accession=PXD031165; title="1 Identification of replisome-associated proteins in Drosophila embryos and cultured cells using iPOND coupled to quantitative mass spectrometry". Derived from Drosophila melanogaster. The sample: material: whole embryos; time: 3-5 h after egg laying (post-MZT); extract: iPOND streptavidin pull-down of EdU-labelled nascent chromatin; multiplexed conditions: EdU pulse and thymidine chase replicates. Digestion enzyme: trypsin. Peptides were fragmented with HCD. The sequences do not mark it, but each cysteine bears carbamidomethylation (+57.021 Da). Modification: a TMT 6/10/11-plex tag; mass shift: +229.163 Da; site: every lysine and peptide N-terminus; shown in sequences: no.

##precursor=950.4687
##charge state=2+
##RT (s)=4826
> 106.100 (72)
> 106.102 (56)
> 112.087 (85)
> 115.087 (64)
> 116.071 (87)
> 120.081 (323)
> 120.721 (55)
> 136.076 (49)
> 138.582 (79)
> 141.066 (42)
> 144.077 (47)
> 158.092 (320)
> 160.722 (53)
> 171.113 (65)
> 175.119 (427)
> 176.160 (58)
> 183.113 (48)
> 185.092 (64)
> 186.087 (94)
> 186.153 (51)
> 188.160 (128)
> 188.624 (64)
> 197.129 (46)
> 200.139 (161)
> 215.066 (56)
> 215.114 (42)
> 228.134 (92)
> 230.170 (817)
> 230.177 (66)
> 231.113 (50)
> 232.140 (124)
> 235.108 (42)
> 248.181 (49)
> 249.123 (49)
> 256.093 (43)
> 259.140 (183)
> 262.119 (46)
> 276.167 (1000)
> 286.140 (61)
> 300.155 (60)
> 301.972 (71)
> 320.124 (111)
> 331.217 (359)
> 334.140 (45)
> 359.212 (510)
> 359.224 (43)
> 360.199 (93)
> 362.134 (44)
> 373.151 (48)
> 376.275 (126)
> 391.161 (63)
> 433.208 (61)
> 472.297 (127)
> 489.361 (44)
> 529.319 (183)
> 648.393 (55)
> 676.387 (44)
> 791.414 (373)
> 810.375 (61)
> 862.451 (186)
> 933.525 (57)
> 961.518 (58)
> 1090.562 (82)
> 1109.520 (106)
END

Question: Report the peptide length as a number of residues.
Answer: 15 residues in total.

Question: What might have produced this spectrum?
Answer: ELGFDAVEFNASDTR, firm

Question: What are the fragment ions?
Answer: 112.087 -> immonium R-NH3 | 120.081 -> immonium F | 158.092 -> y1-NH3 | 171.113 -> internal-LG | 175.119 -> y1 | 186.087 -> internal-NA | 230.170 -> whole tag | 259.140 -> y2-NH3 | 262.119 -> internal-FN | 276.167 -> y2 | 286.140 -> internal-DAV | 300.155 -> internal-AVE | 320.124 -> internal-GFD | 331.217 -> a1 | 334.140 -> internal-FDA | 359.212 -> b1 | 373.151 -> internal-EFN-H2O | 391.161 -> internal-EFN | 433.208 -> internal-LGFD | 472.297 -> b2 | 529.319 -> b3 | 648.393 -> a4 | 676.387 -> b4 | 791.414 -> b5 | 810.375 -> y7 | 862.451 -> b6 | 933.525 -> a7 | 961.518 -> b7 | 1090.562 -> b8 | 1109.520 -> y10

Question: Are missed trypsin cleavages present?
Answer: The peptide contains none.

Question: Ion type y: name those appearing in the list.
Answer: y1, y2, y7 and y10.